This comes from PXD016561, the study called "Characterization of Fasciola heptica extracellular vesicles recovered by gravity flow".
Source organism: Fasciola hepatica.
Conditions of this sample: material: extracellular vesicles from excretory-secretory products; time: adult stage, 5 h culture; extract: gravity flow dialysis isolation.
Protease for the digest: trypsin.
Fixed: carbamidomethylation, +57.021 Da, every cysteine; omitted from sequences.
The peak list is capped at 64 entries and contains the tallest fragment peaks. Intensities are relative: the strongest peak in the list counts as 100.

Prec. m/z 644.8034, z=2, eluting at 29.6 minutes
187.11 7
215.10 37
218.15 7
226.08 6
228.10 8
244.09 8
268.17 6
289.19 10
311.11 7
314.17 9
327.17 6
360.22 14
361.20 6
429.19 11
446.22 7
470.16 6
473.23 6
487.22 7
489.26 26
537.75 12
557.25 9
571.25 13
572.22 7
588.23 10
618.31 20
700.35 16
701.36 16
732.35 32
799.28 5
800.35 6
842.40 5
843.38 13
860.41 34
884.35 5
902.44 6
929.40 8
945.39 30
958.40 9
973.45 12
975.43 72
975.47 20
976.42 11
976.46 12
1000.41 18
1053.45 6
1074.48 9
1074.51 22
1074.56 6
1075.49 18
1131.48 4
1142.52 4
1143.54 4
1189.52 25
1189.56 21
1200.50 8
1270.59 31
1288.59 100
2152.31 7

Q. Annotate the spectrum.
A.
218.15 y2
289.19 y3
360.22 y4
489.26 y5
618.31 y6
732.35 y7
860.41 y8
975.43 y9
1074.51 y10
537.75 y10^2
1189.52 y11
215.10 b2
314.17 b3
429.19 b4
557.25 b5
800.35 b7
929.40 b8
1000.41 b9
842.40 y8-H2O
843.38 y8-NH3
958.40 y9-NH3
1053.45 b10-H2O
187.11 a2
1288.59 prec
244.09 int. DQ

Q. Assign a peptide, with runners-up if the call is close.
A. VDVDQNEEAAAK [confident]

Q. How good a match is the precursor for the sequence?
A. -1.6 ppm, based on a calculated m/z of 644.8044.